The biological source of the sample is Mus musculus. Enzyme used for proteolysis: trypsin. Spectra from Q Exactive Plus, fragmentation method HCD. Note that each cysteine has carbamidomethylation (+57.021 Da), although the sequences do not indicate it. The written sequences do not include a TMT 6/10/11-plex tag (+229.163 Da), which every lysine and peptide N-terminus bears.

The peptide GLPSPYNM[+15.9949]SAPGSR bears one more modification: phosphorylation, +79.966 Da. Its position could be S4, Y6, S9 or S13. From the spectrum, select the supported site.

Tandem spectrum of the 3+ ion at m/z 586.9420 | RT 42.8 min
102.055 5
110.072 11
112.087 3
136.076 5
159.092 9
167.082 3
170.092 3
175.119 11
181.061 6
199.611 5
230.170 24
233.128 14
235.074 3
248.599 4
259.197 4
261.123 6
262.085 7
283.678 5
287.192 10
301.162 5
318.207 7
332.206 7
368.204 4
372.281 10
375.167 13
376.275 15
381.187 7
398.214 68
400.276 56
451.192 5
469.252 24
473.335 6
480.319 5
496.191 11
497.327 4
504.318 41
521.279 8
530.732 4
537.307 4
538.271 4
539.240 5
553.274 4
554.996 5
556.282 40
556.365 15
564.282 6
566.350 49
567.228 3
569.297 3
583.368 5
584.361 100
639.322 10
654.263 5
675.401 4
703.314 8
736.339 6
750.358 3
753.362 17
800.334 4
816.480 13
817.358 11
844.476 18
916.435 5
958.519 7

S13 is the site: GLPSPYNM[+15.9949]SAPGS[+79.9663]R. y4^2+ at 248.599, y4 at 496.191 and y5 at 567.228 can be matched with the modification on S13, but not with it on S9. y4 at 496.191, b6 at 844.476 and b7 at 958.519 will fit S13 but will not fit Y6. Putting the modification on S13 matches y4 at 496.191, b4 at 584.361 and b6 at 844.476; putting it on S4 does not.

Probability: 0.99
Peak labels:
* 175.12 = y1 +R
* 496.19 = y4 +PGS[+79.9663]
* 248.60 = y4^2+
* 567.23 = y5 +A
* 654.26 = y6 +S
* 287.19 = b1 +G
* 400.28 = b2 +L
* 497.33 = b3 +P
* 584.36 = b4 +S
* 844.48 = b6 +PY
* 958.52 = b7 +N
* 301.16 = y3-98
* 398.21 = y4-98
* 199.61 = y4-98^2+
* 469.25 = y5-98
* 556.28 = y6-98
* 703.31 = y7-98
* 817.36 = y8-98
* 539.24 = y10-98^2+
* 566.35 = b4-18
* 259.20 = a1
* 372.28 = a2
* 556.37 = a4
* 816.48 = a6
* 233.13 = int(PY-28)
* 235.07 = int(M[+15.9949]S)
* 261.12 = int(PY)
* 262.09 = int(NM[+15.9949])
* 375.17 = int(PYN)
* 112.09 = imm. R-17
* 136.08 = imm. Y
* 230.17 = intact tag